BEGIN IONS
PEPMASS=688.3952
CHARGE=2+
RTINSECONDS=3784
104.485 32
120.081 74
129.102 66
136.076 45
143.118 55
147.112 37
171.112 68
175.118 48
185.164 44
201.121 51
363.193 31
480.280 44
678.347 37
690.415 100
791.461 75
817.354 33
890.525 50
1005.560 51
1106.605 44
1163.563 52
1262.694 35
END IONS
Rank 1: IGVTDVTPIAYVK (99%)
Chemical formula: C64H106N14O19; Monoisotopic mass: 1374.7759 Da; Precursor mass error: -0.0 ppm; Share of listed intensity explained: 67%; Bond coverage: 9 of 12; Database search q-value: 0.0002; Protein: Uncharacterized protein (ASPBRDRAFT_57171, A0A1L9UCU3); Residues whose order the peaks leave open: P8-I9, A10-V12
Matched peaks: 129.102 (y1-H2O), 136.076 (immonium Y), 143.118 (a2), 147.112 (y1), 171.112 (b2), 201.121 (int VT), 480.280 (y4), 690.415 (y6), 791.461 (y7), 890.525 (y8), 1005.560 (y9), 1106.605 (y10), 1262.694 (y12)

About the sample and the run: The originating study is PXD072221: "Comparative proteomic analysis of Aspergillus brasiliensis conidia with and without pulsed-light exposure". Organism: Aspergillus brasiliensis CBS 101740. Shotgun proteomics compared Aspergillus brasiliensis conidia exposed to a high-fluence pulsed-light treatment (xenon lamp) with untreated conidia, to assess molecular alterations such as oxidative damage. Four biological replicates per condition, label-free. Sample conditions: strain: CBS 101740; material: conidia; treatment: untreated control; dose: 0 J/cm2. Digestion protease: trypsin. Acquisition instrument: Q Exactive HF.